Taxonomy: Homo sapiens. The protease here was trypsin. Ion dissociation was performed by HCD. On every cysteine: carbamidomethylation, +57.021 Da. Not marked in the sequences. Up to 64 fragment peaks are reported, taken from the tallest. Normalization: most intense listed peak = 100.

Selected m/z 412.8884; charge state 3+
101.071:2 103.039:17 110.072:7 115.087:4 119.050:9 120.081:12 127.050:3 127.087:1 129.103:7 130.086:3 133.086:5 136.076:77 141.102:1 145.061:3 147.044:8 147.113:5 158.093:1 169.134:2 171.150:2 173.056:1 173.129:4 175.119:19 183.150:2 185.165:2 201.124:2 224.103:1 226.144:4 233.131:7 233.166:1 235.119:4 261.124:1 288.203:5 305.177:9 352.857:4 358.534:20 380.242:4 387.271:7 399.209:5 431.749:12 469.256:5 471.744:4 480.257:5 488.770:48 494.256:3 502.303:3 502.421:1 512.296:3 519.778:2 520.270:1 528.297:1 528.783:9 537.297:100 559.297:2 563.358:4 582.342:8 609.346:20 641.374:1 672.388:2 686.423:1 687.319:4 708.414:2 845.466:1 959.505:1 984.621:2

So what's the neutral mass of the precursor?
1235.643 Da = 3 × (m/z − 1.00728).

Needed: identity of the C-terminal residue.
R, arginine.

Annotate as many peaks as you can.
537.297 -> y9(2+) | 136.076 -> imm Y | 488.770 -> y8(2+) | 358.534 -> y9(3+) | 175.119 -> y1 | 120.081 -> imm F | 431.749 -> y7(2+) | 528.783 -> y9-NH3(2+) | 233.131 -> a2 | 387.271 -> y3 | 480.257 -> y8-NH3(2+) | 288.203 -> y2 | 687.319 -> internal PNGFRD | 502.303 -> y4 | 845.466 -> y7-NH3 | 641.374 -> y5-NH3 | 158.093 -> y1-NH3 | 959.505 -> y8-NH3 | 261.124 -> b2

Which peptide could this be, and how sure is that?
YPNGFRDVLR
Est. probability: 99%